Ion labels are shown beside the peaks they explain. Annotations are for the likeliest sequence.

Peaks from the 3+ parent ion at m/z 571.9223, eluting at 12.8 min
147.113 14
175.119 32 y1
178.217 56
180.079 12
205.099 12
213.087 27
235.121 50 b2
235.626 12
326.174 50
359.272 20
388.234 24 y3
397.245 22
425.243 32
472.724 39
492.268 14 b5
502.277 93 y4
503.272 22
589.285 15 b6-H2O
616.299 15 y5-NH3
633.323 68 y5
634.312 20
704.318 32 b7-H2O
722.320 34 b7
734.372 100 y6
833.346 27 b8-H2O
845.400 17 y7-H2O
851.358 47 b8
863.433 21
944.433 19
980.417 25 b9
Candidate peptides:
1. HPTVGDDEETMNNVR (high, 99%)
Mass error: +1.5 ppm
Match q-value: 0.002

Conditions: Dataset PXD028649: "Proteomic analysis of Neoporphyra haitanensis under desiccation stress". Origin (species): Pyropia haitanensis. The sample: material: thalli; treatment: desiccation to 5% relative water content. Enzyme: trypsin. MS instrument: Orbitrap Fusion Lumos | fragmentation: HCD.